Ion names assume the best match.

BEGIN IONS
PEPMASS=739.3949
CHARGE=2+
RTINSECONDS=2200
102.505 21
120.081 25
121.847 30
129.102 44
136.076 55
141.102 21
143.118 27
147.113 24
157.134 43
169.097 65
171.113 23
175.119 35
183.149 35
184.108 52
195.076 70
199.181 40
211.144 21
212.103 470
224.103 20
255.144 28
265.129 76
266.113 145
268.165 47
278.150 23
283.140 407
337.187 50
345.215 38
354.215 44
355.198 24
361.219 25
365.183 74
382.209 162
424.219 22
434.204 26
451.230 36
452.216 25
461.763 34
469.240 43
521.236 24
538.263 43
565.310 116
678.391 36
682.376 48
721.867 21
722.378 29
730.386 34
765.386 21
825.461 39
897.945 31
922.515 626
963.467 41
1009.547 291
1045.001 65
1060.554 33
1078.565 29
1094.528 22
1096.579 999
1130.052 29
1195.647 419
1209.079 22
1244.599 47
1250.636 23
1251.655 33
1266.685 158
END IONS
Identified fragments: {"y1": 175.119, "y3": 361.219, "y5": 565.310, "y6": 678.391, "y7": 825.461, "y8": 922.515, "y8^2": 461.763, "y9": 1009.547, "y10": 1096.579, "y11": 1195.647, "y12": 1266.685, "y13^2": 682.376, "b2": 212.103, "b3": 283.140, "b4": 382.209, "b5": 469.240, "y10-18": 1078.565, "b2-17": 195.076, "b3-18": 265.129, "b3-17": 266.113, "b4-17": 365.183, "b5-18": 451.230, "b5-17": 452.216, "b6-18": 538.263, "a2": 184.108, "a3": 255.144, "a4": 354.215, "parent-18^2": 730.386, "int. PA-28": 141.102, "int. AV-28": 143.118, "int. PA": 169.097, "int. AV": 171.113, "int. PAV": 268.165, "int. PAVS": 355.198, "immonium F": 120.081}
First choice: NPAVSSPFIGFSVR 0.99
Elemental formula: C68H104N18O19; Share of listed intensity explained: 84%; Cleavages seen: 11 of 13; From protein: Endothelin-converting enzyme 1 (Celly_1578, F0RA58); Residues: 161-174; Protein's organism: Cellulophaga lytica; Precursor neutral mass: 1476.775 Da

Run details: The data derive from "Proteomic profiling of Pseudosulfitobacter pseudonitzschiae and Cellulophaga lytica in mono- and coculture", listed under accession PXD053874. The study covers Cellulophaga lytica and Pseudosulfitobacter pseudonitzschiae. Cells harvested from RMAR agar plates, lysed in SDS/DTT buffer by sonication, digested using protein aggregation capture on microparticles; nano-LC (nLC1000) Orbitrap Exploris 480 data-dependent MS/MS, label-free quantification with MaxQuant. Sample conditions: material: cells from agar colonies; medium: RMAR agar (1.2% agar). Digestion was done with trypsin. Instrument: Orbitrap Exploris 480, HCD.